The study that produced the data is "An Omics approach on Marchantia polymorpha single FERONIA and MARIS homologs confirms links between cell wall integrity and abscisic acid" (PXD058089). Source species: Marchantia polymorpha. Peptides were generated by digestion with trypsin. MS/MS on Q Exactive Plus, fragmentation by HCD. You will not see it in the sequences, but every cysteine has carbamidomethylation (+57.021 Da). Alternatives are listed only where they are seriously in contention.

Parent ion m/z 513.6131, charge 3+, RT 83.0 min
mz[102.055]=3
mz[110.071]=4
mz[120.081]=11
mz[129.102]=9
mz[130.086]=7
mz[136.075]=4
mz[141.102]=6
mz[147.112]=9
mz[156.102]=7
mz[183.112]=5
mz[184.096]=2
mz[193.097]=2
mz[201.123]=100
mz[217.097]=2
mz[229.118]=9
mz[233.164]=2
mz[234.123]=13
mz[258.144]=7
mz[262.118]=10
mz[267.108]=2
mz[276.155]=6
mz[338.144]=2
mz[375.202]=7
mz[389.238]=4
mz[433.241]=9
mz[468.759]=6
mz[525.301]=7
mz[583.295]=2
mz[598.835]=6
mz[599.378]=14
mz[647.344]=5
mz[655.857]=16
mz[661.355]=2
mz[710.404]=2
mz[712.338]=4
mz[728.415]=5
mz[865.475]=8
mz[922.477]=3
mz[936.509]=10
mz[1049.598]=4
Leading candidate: DINFLAHEPLLEK (confidence 99%)
PTMs: none
Calculated mass: 1537.8140 Da
Mass error: +2.2 ppm
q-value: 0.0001
Order not fixed by the main ion series: D1-I2, P9-L10
Fragment assignments: [(102.055, "Imm-E"), (110.071, "Imm-H"), (120.081, "Imm-F"), (129.102, "y1-H2O"), (130.086, "y1-NH3"), (147.112, "y1"), (201.123, "a2"), (229.118, "b2"), (234.123, "internal-NF-CO"), (258.144, "y2-H2O"), (262.118, "internal-NF"), (267.108, "internal-HE"), (276.155, "y2"), (338.144, "internal-AHE"), (375.202, "internal-INF"), (389.238, "y3"), (433.241, "y7 2+"), (468.759, "y8 2+"), (525.301, "y9 2+"), (598.835, "y10 2+"), (599.378, "y5"), (647.344, "y11-NH3 2+"), (655.857, "y11 2+"), (710.404, "y6-H2O"), (728.415, "y6"), (865.475, "y7"), (936.509, "y8"), (1049.598, "y9")]